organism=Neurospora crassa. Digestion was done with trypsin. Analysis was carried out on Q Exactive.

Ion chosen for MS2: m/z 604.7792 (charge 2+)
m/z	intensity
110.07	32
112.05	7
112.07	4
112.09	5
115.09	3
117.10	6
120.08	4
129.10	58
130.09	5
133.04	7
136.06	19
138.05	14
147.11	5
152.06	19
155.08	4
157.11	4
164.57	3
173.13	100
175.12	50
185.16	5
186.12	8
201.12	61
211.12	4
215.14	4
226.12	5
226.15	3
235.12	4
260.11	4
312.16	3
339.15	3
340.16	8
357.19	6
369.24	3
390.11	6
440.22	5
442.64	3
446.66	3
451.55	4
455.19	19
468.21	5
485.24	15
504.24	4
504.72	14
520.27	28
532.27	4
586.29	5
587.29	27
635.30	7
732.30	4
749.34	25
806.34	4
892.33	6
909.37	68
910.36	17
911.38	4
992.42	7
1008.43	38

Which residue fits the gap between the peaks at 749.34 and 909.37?
Observed difference: 160.03. Matching residue: cysteine (C) with carbamidomethylation. Residue mass: 160.03.

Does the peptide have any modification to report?
Yes, the peptide has carbamidomethylation on C4 and carbamidomethylation on C7.

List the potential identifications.
SLVC(cam)NDC(cam)GKR
Probability: 99%
Other candidates: none found

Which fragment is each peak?
112.09  R-NH3 immonium
133.04  C(cam) immonium
157.11  y1-H2O
173.13  a2
175.12  y1
186.12  internal-GK
201.12  b2
260.11  internal-VC(cam)
390.11  internal-C(cam)ND
455.19  y7 2+
504.72  y8 2+
520.27  y4
635.30  y5
749.34  y6
892.33  y7-NH3
909.37  y7
1008.43  y8

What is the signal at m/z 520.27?
m/z 520.27, ion y4, the last 4 residues (CGKR), charge 1+.

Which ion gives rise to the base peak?
What appears at m/z 173.13 is a2, namely the first 2 residues (SL), charge 1+, minus CO.

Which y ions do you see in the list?
y1, y4, y5, y6, y7 and y8.

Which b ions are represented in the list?
b2.